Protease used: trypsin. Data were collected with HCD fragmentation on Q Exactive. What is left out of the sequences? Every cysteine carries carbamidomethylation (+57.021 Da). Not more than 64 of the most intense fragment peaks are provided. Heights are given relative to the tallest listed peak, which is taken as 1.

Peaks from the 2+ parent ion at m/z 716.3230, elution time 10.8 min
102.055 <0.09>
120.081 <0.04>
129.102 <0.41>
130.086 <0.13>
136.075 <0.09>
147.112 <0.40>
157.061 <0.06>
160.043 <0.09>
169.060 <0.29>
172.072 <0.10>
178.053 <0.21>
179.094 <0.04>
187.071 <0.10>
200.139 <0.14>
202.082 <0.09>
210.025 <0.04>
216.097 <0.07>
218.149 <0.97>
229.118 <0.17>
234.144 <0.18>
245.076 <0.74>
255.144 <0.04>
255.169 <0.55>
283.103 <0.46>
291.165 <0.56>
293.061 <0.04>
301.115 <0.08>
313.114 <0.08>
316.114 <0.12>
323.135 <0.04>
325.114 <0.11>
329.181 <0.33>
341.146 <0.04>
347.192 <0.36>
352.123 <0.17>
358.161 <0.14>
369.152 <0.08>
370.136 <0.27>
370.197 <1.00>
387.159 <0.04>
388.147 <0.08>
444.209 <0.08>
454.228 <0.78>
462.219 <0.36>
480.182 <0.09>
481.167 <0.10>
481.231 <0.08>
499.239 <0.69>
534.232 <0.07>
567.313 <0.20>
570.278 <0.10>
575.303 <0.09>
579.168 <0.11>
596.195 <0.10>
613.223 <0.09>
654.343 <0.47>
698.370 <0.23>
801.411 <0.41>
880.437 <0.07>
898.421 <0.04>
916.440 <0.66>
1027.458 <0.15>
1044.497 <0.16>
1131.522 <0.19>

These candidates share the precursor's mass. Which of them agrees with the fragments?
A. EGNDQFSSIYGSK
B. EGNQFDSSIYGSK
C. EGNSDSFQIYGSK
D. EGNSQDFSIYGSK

Best fit: D
The matched b and y ions number 9 for A, 9 for B, 10 for C and 13 for D.

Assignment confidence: very strong
Explained peaks: 102.055 is a1; 120.081 is imm(F); 129.102 is y1-H2O; 130.086 is y1-NH3; 136.075 is imm(Y); 147.112 is y1; 169.060 is b2-H2O; 172.072 is int GN; 187.071 is b2; 202.082 is int NS; 216.097 is int SQ; 234.144 is y2; 283.103 is b3-H2O; 291.165 is y3; 301.115 is b3; 370.136 is b4-H2O; 387.159 is int GNSQ; 388.147 is b4; 454.228 is y4; 567.313 is y5; 613.223 is b6-H2O; 654.343 is y6; 801.411 is y7; 898.421 is y8-H2O; 916.440 is y8; 1044.497 is y9; 1131.522 is y10